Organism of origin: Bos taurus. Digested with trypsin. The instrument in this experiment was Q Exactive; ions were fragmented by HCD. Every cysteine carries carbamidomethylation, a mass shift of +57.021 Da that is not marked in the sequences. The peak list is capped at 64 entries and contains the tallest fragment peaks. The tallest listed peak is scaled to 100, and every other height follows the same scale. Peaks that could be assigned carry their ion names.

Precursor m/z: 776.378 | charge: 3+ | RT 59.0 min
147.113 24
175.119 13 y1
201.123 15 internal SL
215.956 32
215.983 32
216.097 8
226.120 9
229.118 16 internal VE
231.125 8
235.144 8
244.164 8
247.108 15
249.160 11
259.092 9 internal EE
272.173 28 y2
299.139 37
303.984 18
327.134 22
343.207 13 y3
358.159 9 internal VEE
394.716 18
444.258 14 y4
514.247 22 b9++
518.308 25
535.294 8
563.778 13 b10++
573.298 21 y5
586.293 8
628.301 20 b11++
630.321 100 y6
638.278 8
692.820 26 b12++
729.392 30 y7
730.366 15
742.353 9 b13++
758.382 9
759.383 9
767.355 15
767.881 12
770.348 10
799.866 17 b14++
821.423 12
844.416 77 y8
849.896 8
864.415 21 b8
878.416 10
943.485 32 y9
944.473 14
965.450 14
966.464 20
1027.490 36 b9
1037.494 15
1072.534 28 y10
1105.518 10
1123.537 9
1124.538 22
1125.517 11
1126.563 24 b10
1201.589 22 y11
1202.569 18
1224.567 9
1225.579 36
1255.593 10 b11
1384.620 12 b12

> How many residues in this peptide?
The peptide is 21 residues long.

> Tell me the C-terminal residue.
Residue: arginine (R).

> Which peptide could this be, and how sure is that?
1) KHPDADSLYVEEVDVGETAPR 99%

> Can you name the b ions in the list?
b8, b9, b10, b11, b12, b13 and b14.

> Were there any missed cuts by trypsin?
The chain stayed uncut after K1, which makes 1.